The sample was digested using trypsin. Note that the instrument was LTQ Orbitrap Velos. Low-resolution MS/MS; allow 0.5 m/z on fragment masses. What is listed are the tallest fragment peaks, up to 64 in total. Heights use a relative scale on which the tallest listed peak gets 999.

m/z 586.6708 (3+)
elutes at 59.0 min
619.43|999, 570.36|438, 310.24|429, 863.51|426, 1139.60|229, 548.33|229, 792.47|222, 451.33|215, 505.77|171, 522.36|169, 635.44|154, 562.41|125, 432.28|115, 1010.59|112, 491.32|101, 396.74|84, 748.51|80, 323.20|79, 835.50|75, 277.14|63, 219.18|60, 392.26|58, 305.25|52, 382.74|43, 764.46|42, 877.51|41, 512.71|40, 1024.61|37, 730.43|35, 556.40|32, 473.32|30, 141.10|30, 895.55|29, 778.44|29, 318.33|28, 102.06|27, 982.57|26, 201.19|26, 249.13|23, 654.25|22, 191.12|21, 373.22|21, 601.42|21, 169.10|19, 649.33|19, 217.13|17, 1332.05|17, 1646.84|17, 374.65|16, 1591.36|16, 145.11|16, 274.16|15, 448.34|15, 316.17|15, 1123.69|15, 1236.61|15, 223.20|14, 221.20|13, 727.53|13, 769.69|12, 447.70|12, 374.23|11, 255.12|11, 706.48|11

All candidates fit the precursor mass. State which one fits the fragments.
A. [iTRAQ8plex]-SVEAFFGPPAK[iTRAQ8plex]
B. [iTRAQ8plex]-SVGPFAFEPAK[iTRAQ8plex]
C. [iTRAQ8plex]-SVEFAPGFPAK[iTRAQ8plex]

Candidate B, [iTRAQ8plex]-SVGPFAFEPAK[iTRAQ8plex]. Match counts for b and y ions: 8 for A, 16 for B and 8 for C.

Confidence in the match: 0.99
Annotation:
  310.24 y3²⁺
  323.20 b4²⁺
  392.26 b1
  396.74 b5²⁺
  432.28 b6²⁺
  451.33 y1
  473.32 b2-H2O
  491.32 b2
  505.77 b7²⁺
  522.36 y2
  548.33 b3
  570.36 b8²⁺
  601.42 y3-H2O
  619.43 y3
  654.25 b10²⁺
  730.43 y4-H2O
  748.51 y4
  792.47 b5
  863.51 b6
  877.51 y5-H2O
  895.55 y5
  1010.59 b7
  1139.60 b8
  1236.61 b9